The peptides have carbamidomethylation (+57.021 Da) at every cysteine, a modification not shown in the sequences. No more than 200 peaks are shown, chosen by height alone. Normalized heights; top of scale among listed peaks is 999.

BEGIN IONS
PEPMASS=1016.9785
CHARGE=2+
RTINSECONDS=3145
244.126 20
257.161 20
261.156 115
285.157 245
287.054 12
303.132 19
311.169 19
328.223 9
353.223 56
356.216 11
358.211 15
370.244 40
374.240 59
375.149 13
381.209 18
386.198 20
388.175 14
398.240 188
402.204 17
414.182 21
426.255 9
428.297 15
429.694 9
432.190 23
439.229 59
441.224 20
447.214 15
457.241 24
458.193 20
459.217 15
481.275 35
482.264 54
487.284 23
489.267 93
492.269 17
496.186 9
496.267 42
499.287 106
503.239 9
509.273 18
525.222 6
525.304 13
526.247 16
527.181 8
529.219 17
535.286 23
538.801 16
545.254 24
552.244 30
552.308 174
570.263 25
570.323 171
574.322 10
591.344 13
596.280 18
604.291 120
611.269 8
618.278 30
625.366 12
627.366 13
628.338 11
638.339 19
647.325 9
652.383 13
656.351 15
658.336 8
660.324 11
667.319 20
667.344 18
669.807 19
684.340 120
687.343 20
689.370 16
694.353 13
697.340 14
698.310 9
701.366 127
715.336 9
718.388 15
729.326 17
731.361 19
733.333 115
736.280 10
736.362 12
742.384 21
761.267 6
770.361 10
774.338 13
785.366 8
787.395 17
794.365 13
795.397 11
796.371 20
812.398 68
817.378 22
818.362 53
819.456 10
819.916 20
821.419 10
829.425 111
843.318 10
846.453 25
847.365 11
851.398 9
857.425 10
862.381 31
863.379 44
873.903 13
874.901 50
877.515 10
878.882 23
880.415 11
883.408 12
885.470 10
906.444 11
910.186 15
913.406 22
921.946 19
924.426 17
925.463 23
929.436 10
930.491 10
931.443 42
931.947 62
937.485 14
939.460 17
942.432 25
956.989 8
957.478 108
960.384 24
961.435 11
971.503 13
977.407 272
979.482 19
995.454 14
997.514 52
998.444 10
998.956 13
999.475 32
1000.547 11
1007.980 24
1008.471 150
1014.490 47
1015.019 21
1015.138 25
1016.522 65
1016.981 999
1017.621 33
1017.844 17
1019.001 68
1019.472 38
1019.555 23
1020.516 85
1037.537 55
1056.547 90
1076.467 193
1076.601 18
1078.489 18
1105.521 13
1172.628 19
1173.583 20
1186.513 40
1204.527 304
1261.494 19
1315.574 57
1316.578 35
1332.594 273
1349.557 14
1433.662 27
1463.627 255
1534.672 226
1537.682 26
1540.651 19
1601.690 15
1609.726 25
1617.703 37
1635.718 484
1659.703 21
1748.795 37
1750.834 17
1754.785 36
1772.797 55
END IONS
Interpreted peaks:
y2 +NK 261.156
y3 +I 374.240
y4 +D 489.267
y5 +D 604.291
y6 +E 733.333
y7 +E 862.381
y8 +D 977.407
y9 +V 1076.467
y10 +Q 1204.527
y11 +Q 1332.594
y12 +M 1463.627
y13 +A 1534.672
y14 +T 1635.718
y14++ 818.362
y15 +I 1748.795
y15++ 874.901
y16++ +L 931.443
b3 +GNL 285.157
b4 +I 398.240
b5 +T 499.287
b6 +A 570.323
b7 +M 701.366
b8 +Q 829.425
b9 +Q 957.478
b10 +V 1056.547
b15 1659.703
b16 +I 1772.797
y2-NH3 244.126
y6-H2O 715.336
y8-NH3 960.384
y10-H2O 1186.513
y11-NH3 1315.574
y14-H2O 1617.703
b4-NH3 381.209
b5-H2O 481.275
b5-NH3 482.264
b6-H2O 552.308
b7-NH3 684.340
b8-NH3 812.398
b9-H2O 939.460
b16-H2O 1754.785
a3 257.161
a4 370.244
parent-H2O++ 1007.980
parent-NH3++ 1008.471
parent++ 1016.981
internal LIT 328.223
internal TAMQ 432.190
y16++ isotope 931.947
y11-NH3 isotope 1316.578
Top candidate: GNLITAMQQVDEEDDINK
Reliability: almost certain, 99%
Not ruled out: none in contention
Modified residues: none; Monoisotopic mass: 2031.9419 Da; Precursor mass error: +0.3 ppm; Bonds covered: 15 of 17; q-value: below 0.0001; Observed mass: 2031.942 Da; Order not shown by the fragments: G1-N2, N17-K18

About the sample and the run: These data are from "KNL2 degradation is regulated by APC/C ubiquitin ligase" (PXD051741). Sample from Arabidopsis thaliana. Proteins were digested with trypsin. Tandem mass spectra were obtained on maXis.